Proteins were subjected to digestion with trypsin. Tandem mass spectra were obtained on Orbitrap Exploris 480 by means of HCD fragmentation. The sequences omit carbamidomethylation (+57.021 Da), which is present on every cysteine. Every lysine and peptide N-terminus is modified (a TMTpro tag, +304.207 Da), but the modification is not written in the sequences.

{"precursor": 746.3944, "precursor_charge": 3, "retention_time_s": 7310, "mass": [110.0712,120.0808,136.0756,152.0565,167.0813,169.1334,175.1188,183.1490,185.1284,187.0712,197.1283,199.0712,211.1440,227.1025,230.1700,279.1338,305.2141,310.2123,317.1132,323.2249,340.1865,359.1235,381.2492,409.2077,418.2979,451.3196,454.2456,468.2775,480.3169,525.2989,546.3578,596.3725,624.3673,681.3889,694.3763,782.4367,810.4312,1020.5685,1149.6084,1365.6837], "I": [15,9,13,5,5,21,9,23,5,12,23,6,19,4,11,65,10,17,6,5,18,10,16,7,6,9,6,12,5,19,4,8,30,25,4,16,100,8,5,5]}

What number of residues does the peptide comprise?
It contains 18 residues.

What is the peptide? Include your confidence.
1) YGVGEPLESEPVLAVNPY 0.99

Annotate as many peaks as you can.
136.0756 Y immonium, 169.1334 int(PV-CO), 183.1490 int(PL-CO), 185.1284 int(LA), 187.0712 int(GE), 197.1283 int(PV), 211.1440 int(PL), 227.1025 int(EP), 279.1338 y2, 305.2141 cleaved tag, 310.2123 int(PVL), 340.1865 int(EPL), 381.2492 int(PVLA), 468.2775 b1, 480.3169 int(PVLAV), 525.2989 b2, 596.3725 a3, 624.3673 b3, 681.3889 b4, 782.4367 a5, 810.4312 b5, 1020.5685 b7, 1149.6084 b8, 1365.6837 b10

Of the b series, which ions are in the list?
b1, b2, b3, b4, b5, b7, b8 and b10.